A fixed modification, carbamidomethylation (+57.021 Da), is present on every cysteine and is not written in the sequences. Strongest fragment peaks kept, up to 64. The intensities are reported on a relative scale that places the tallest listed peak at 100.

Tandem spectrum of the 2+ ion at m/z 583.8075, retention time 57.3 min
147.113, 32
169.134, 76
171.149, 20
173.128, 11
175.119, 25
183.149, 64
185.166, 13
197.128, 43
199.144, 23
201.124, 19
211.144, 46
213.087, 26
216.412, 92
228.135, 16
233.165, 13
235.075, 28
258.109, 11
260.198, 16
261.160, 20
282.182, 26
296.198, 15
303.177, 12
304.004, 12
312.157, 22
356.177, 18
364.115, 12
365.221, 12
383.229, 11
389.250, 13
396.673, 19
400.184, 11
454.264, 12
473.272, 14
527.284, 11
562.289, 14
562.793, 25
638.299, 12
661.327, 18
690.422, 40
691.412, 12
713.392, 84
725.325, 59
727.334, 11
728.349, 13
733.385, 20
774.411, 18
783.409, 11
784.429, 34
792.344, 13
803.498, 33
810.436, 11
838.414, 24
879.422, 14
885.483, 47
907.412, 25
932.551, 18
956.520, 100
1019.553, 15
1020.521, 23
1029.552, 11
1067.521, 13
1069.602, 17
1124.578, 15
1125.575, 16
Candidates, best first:
- M[Oxidation]SELSTITLR | 90%
Mods: oxidation on M1; Elemental formula: C48H87N13O18S; Share of listed intensity explained: 12%; Cleavages seen: 7 of 9; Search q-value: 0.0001; From protein: Pituitary adenylate cyclase-activating polypeptide type I receptor (ADCYAP1R1, Q29627); Protein's organism: Bos taurus; Measured neutral mass: 1165.600 Da; Order not shown by the fragments: S5-I7
Peak assignments: 175.119: y(1), 235.075: b(2), 364.115: b(3), 389.250: y(3), 690.422: y(6), 803.498: y(7), 879.422: b(8), 932.551: y(8), 1019.553: y(9)

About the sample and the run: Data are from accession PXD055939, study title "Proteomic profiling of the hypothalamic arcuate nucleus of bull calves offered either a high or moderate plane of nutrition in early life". Species: Bos taurus. Sample conditions: material: hypothalamic arcuate nucleus. The proteins underwent trypsin digestion. Peptides were fragmented with HCD and the spectra were recorded on Q Exactive HF.